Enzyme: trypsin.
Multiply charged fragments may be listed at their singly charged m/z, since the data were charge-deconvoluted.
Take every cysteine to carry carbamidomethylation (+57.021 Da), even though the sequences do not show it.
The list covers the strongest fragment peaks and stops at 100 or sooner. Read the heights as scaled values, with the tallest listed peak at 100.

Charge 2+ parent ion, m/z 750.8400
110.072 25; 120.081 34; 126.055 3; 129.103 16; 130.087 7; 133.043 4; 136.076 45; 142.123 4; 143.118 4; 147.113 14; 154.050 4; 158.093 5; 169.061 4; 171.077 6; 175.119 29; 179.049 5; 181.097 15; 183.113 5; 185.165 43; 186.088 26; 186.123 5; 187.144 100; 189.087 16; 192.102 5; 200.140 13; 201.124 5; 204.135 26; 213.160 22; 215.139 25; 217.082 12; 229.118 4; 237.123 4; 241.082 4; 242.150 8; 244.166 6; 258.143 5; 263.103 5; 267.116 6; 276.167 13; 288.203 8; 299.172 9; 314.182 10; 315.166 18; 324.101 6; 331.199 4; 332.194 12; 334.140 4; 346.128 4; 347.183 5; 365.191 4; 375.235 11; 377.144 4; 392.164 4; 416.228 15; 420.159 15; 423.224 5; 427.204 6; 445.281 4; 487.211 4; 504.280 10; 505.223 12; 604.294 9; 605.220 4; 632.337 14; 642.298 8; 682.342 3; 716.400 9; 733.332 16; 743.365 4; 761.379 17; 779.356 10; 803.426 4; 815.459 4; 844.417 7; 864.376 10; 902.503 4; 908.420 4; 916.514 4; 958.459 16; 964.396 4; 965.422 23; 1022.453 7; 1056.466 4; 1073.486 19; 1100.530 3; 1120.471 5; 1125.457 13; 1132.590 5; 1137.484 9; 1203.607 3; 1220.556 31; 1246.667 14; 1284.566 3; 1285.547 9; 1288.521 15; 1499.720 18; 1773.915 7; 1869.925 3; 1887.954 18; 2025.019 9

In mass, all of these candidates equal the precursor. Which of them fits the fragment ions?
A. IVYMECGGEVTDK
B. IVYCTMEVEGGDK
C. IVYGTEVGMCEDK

Option B. The b and y ion matches total 4 for A, 9 for B and 4 for C.

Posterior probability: 0.95
Fragment annotation:
- 129.103: y(1)-H2O
- 130.087: y(1)-NH3
- 133.043: Imm-C(cam)
- 136.076: Imm-Y
- 147.113: y(1)
- 185.165: a(2)
- 213.160: b(2)
- 487.211: y(5)-H2O
- 505.223: y(5)
- 604.294: y(6)
- 733.332: y(7)
- 864.376: y(8)
- 965.422: y(9)
- 1125.457: y(10)
- 1288.521: y(11)